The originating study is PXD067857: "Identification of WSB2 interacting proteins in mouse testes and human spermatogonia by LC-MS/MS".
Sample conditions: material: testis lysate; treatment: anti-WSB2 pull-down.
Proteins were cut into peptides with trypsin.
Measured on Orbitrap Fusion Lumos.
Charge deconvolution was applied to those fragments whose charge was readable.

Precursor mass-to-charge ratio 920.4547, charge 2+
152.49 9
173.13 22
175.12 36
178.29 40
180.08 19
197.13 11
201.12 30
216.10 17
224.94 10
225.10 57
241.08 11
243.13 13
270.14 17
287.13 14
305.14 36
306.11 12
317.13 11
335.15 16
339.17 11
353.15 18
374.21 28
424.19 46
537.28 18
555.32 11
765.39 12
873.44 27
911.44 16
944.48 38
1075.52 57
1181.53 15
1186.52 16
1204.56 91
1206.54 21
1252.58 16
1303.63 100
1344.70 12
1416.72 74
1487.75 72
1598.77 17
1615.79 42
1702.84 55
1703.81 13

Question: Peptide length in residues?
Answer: It contains 16 residues.

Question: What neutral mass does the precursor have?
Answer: The neutral mass is 1838.895 Da, from (m/z − 1.00728) × 2.

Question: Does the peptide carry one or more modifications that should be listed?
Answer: No, nothing to report.

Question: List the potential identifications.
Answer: HSQALVEMAEQLEQAR 99%

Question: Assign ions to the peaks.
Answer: {"175.12": "y1", "216.10": "int SQ", "225.10": "b2", "243.13": "int LE", "287.13": "int SQA", "335.15": "b3-H2O", "353.15": "b3", "374.21": "y3", "424.19": "b4", "537.28": "b5", "765.39": "b7", "873.44": "y7", "911.44": "prec-H2O²⁺", "944.48": "y8", "1075.52": "y9", "1204.56": "y10", "1303.63": "y11", "1416.72": "y12", "1487.75": "y13", "1702.84": "y15"}

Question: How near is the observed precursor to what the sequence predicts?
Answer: Expected m/z 920.4545; deviation +0.2 ppm.

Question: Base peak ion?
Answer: Peak m/z 1303.63 -> y11: the last 11 residues (VEMAEQLEQAR), charge 1+.